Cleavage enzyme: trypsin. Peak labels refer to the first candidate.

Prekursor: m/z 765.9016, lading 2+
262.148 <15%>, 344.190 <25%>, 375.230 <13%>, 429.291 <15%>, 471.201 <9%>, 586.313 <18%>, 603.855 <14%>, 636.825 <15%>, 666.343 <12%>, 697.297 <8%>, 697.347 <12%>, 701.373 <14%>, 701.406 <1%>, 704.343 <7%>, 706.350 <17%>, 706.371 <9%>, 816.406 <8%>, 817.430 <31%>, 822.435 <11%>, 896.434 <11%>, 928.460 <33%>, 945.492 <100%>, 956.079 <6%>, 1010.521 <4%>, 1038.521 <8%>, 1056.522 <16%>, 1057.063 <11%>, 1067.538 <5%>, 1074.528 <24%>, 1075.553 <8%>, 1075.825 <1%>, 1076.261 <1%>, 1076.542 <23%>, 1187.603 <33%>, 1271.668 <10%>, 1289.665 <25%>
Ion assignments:
| m/z | ion |
|---|---|
| 375.230 | y3 |
| 704.343 | y6 |
| 817.430 | y7 |
| 945.492 | y8 |
| 1074.528 | y9 |
| 1187.603 | y10 |
| 701.373 | y12(2+) |
| 586.313 | b5 |
| 928.460 | y8-17 |
| 1056.522 | y9-18 |
| 697.347 | b6-17 |
| 1067.538 | b9-18 |
Top candidate: ELTLEQLEEALDK
How sure: confident, 99%
Modified residues: none
Chemical formula: C66H111N15O26
Intensity explained: 53%
Bond coverage: 7 of 12
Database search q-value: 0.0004
Stretches of unproven order: L2-T3, E8-A10, L11-K13